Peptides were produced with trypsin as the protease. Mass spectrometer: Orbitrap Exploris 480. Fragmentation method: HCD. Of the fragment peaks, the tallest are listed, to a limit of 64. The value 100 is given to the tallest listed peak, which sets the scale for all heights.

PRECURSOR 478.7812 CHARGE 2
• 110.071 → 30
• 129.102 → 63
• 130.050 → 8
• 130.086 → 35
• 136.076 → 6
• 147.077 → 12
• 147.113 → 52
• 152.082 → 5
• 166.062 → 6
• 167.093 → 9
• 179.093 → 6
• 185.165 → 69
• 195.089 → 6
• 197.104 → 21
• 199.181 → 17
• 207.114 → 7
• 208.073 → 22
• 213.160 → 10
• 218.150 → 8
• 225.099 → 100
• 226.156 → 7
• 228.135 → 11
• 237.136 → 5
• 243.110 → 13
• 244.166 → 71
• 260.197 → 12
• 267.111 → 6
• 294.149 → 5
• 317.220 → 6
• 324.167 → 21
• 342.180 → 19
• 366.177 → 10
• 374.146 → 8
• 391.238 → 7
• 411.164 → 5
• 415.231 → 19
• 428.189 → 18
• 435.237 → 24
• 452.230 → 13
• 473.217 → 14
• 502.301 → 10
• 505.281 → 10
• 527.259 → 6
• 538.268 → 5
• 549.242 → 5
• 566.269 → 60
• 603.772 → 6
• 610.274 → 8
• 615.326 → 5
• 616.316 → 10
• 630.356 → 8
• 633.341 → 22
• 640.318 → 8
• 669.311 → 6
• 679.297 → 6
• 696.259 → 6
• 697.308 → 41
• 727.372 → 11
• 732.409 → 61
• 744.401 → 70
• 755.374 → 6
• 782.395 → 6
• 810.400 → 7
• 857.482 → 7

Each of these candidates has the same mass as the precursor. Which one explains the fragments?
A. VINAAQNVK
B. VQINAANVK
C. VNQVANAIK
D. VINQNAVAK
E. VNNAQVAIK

Answer: D

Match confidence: very high
Fragment annotation: 129.102 y1-H2O, 130.086 y1-NH3, 147.113 y1, 185.165 a2, 213.160 b2, 218.150 y2, 317.220 y3, 428.189 NQNA internal, 502.301 y5, 630.356 y6, 727.372 y7-NH3, 744.401 y7, 857.482 y8